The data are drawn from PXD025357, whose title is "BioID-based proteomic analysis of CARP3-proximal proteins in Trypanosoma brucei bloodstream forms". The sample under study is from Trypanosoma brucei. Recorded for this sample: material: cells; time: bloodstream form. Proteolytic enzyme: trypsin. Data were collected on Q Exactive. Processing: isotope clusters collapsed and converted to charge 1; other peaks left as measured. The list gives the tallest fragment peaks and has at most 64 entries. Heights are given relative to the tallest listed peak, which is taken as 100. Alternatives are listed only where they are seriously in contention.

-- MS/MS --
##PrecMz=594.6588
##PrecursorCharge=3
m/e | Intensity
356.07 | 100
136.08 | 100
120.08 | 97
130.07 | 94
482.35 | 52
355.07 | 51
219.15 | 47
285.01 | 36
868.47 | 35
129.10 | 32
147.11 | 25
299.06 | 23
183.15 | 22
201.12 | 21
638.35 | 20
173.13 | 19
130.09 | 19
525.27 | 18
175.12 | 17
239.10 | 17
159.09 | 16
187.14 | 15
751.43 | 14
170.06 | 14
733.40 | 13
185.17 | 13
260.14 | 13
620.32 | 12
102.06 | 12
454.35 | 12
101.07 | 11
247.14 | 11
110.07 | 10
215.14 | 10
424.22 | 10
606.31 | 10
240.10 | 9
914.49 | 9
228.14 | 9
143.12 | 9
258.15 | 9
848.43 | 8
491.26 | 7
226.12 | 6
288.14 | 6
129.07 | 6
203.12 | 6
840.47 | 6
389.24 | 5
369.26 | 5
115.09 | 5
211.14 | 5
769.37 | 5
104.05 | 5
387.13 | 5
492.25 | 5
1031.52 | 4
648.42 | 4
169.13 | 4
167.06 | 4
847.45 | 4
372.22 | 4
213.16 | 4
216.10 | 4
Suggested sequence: RVILPC[Carbamidomethyl]EYLLTNYK (very high, 99%)
Modifications: carbamidomethylation on C6
Chemical formula: C82H132N20O22S
Backbone bonds with an ion: 8 of 13
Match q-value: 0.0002
Source protein: Centromere/microtubule binding protein cbf5, putative (Tb10.100.0060, Q38CM1)
Precursor neutral mass: 1780.955 Da
Interpreted peaks: 102.06 imm E | 120.08 b2-NH3^2+ | 129.10 y1-H2O | 130.09 y1-NH3 | 136.08 imm Y | 147.11 y1 | 369.26 b3 | 387.13 internal PC[Carbamidomethyl]E | 424.22 y3 | 454.35 a4 | 482.35 b4 | 525.27 y4 | 638.35 y5 | 751.43 y6 | 840.47 a7 | 868.47 b7 | 914.49 y7 | 1031.52 b8